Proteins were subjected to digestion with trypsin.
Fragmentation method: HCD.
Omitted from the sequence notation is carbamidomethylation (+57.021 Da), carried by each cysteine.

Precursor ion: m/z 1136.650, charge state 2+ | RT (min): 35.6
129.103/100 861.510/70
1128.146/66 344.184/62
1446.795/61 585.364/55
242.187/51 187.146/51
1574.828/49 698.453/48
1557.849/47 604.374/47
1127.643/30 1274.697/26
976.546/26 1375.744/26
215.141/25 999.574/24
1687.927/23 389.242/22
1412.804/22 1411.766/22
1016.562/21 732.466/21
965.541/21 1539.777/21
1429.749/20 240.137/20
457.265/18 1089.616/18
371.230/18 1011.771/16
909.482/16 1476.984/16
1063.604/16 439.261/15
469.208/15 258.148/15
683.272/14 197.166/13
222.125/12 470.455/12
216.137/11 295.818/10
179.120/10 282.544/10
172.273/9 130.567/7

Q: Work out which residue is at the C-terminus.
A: Lysine (K)

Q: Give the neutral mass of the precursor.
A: In daltons, 2271.285, from (m/z − 1.00728) × 2.

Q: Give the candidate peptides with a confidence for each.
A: LKTIEIQATNALDEKSKLEK
Confidence in the match: high
Other possibilities: none found

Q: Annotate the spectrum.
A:
y1-H2O: 129.103
internal TI-CO: 187.146
internal TI: 215.141
internal KS: 216.137
b2: 242.187
y2-H2O: 258.148
internal TIE: 344.184
y3-H2O: 371.230
y3: 389.242
internal TIEI: 457.265
b5: 585.364
y5: 604.374
b6: 698.453
y6: 732.466
y7: 861.510
y17²⁺: 965.541
y8: 976.546
b19²⁺: 1063.604
y9: 1089.616
precursor-H2O²⁺: 1127.643
precursor-NH3²⁺: 1128.146
y11: 1274.697
y12: 1375.744
b13: 1411.766
y13-NH3: 1429.749
y13: 1446.795
y14-NH3: 1557.849
y14: 1574.828
y15: 1687.927

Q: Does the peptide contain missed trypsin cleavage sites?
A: 3 altogether: after K2, K15 and K17.

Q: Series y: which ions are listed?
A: y3, y5, y6, y7, y8, y9, y11, y12, y13, y14, y15 and y17.